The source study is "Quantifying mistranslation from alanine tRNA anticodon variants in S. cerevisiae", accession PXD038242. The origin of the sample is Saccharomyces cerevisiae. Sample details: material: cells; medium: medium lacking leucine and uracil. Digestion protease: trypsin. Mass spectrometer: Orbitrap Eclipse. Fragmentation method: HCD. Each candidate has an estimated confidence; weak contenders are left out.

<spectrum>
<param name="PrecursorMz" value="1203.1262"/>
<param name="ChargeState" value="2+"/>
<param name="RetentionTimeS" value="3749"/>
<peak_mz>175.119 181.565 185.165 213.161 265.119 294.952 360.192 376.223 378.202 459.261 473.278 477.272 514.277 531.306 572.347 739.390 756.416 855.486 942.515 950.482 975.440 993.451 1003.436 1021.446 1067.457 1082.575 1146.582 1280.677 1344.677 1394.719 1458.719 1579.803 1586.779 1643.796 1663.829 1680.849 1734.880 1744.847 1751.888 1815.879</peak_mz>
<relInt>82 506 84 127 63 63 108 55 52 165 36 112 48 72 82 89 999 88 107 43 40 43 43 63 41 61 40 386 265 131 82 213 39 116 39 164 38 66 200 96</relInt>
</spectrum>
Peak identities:
* 175.119 = y1
* 531.306 = y3
* 756.416 = y5
* 855.486 = y6
* 942.515 = y7
* 1146.582 = y9
* 1344.677 = y11
* 1458.719 = y12
* 1586.779 = y13
* 1643.796 = y14
* 1744.847 = y15
* 1815.879 = y16
* 213.161 = b2
* 376.223 = b3
* 477.272 = b4
* 514.277 = y3-17
* 739.390 = y5-17
* 1082.575 = y9-64
* 1280.677 = y11-64
* 1394.719 = y12-64
* 1579.803 = y14-64
* 1680.849 = y15-64
* 1751.888 = y16-64
* 459.261 = b4-18
* 572.347 = b5-18
* 185.165 = a2
* 265.119 = internal YT
* 360.192 = internal LYT-18
* 378.202 = internal LYT
Assignment: VLYTIATGQNPTGM[Oxidation]SVPQWK[Acetyl]R
Confidence in the match: very high
Mods: oxidation on M14 and acetylation on K20
Chemical formula: C107H169N29O32S
Monoisotopic mass: 2404.2209 Da
Precursor error: +7.0 ppm
Intensity explained: 81%
Backbone bonds with an ion: 15 of 20
From protein: Aromatic amino acid aminotransferase 2 (ARO9, P38840)
Location: 223-243